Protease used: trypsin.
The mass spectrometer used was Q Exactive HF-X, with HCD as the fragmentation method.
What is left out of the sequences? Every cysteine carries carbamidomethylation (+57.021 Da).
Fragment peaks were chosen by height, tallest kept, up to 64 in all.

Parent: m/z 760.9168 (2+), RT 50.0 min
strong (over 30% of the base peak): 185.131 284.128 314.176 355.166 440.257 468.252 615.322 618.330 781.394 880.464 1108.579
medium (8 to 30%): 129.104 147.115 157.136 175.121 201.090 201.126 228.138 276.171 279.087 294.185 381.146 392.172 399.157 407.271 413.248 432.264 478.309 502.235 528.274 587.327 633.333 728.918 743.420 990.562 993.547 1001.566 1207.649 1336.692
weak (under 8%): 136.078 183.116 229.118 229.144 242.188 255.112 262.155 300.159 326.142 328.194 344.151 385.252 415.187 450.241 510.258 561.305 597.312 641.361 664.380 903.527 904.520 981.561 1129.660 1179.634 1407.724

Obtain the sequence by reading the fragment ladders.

The precursor ion (m/z 760.9168, charge 2+) has a neutral mass of 1519.819 Da.

y series, C-terminal residue first, counted from water plus a proton (19.018):
y1 175.121: +156.103 = R
y2 262.155: +87.034 = S
y4 432.264: +170.109 = tentatively A + V, or G + L/I, order unknown
y5 561.305: +129.041 = E
y6 618.330: +57.025 = G
y7 781.394: +163.064 = Y
y8 880.464: +99.070 = V
y9 993.547: +113.083 = L/I
y10 1108.579: +115.032 = D
y11 1207.649: +99.070 = V
y12 1336.692: +129.043 = E
y13 1407.724: +71.032 = A
Difference between MH+ and the last y ion: 113.10 = L/I

b ladder as read from the N-terminus, with a proton (1.007) as the base:
b2 185.131: +184.124 = tentatively A + L/I, order unknown
b3 314.176: +129.045 = E
b4 413.248: +99.072 = V
b5 528.274: +115.026 = D
b6 641.361: +113.087 = L/I

Putting the steps together: LAEVDLVYGE<gap 170.109>SR. This is not a full sequence. Mass does not tell L from I, so L stands for either.

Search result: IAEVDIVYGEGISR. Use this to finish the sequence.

170.109: GI, 170.106 by calculation
Calculated mass 1519.788 Da; observed 1519.819 Da.

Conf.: high
Explained peaks:
781.394: y7
880.464: y8
1108.579: y10
314.176: b3
185.131: b2
618.330: y6
993.547: y9
528.274: b5
157.136: a2
1207.649: y11
432.264: y4
175.121: y1
1336.692: y12
413.248: b4
415.187: internal AEVD
344.151: internal EVD
300.159: internal AEV
641.361: b6
510.258: b5-H2O
328.194: internal VDI
1407.724: y13
136.078: imm. Y
385.252: a4
262.155: y2
561.305: y5